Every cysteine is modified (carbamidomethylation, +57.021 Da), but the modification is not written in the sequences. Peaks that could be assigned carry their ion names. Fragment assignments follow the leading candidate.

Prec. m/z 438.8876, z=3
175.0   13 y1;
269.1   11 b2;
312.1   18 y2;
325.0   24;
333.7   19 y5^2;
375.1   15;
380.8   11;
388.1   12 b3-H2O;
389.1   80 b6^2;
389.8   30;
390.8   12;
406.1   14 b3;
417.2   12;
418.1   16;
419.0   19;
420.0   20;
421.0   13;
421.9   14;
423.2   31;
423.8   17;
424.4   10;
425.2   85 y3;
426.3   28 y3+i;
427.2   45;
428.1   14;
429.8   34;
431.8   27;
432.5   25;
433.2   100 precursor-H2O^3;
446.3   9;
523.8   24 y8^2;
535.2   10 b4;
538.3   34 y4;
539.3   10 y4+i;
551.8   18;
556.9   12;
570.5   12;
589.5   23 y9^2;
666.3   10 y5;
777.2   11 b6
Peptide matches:
1. HMHENQIIHR, probability 0.99
Modified residues: none; Chemical formula: C55H87N21O15S; Calculated monoisotopic mass: 1313.6411 Da; Mass error: -0.1 ppm

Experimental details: Experimental condition: run type: standard; material: synthetic tryptic peptide pool. Instrument: Orbitrap Fusion ETD (fragmentation by CID). The fragment scans are low resolution (about ±0.5 m/z). The sample consists of synthetic peptides.